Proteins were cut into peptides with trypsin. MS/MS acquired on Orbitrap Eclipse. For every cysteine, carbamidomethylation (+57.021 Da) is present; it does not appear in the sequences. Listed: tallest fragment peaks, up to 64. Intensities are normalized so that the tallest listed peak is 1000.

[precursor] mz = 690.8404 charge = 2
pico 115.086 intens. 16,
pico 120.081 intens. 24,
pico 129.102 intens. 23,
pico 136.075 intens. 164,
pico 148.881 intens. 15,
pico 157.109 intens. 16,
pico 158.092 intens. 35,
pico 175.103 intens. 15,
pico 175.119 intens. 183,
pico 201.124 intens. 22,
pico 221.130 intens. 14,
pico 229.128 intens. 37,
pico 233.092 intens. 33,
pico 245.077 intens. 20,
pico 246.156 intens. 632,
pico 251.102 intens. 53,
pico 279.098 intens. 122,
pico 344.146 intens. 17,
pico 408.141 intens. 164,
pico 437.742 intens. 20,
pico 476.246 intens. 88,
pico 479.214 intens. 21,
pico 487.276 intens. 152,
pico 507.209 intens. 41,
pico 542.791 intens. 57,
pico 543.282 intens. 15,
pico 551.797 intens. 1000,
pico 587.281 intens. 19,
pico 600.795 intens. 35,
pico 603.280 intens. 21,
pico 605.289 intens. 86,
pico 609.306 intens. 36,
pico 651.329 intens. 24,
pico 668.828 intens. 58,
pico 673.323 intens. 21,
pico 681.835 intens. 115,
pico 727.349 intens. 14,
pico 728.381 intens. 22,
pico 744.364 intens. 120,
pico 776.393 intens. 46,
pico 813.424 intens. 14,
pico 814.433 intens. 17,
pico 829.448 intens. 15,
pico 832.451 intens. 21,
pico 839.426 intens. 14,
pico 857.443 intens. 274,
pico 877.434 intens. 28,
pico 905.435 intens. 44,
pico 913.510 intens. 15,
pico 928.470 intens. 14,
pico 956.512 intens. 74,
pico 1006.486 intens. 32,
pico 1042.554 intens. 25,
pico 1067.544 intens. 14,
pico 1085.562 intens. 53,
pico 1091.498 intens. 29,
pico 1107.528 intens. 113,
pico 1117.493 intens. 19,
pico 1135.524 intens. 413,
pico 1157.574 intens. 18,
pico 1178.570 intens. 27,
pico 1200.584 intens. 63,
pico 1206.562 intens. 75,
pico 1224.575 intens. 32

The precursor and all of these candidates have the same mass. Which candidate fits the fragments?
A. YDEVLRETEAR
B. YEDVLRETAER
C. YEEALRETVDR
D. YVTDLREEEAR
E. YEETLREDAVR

A, namely YDEVLRETEAR. How many b and y ions does each candidate match? 16 for A, 12 for B, 3 for C, 8 for D and 3 for E.

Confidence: confident, 99%
Assigned peaks: 136.075 [imm Y], 157.109 [y(1)-18], 158.092 [y(1)-17], 175.119 [y(1)], 229.128 [y(2)-17], 245.077 [DE internal], 246.156 [y(2)], 251.102 [a(2)], 279.098 [b(2)], 344.146 [DEV internal], 408.141 [b(3)], 437.742 [y(7)^2+], 476.246 [y(4)], 479.214 [a(4)], 487.276 [y(8)^2+], 507.209 [b(4)], 542.791 [y(9)-18^2+], 543.282 [y(9)-17^2+], 551.797 [y(9)^2+], 587.281 [y(5)-18], 600.795 [y(10)-17^2+], 605.289 [y(5)], 609.306 [y(10)^2+], 681.835 [prec-18^2+], 744.364 [y(6)-17], 776.393 [b(6)], 857.443 [y(7)-17], 905.435 [b(7)], 956.512 [y(8)-17], 1006.486 [b(8)], 1085.562 [y(9)-17], 1107.528 [a(9)], 1135.524 [b(9)], 1178.570 [a(10)], 1200.584 [y(10)-17], 1206.562 [b(10)]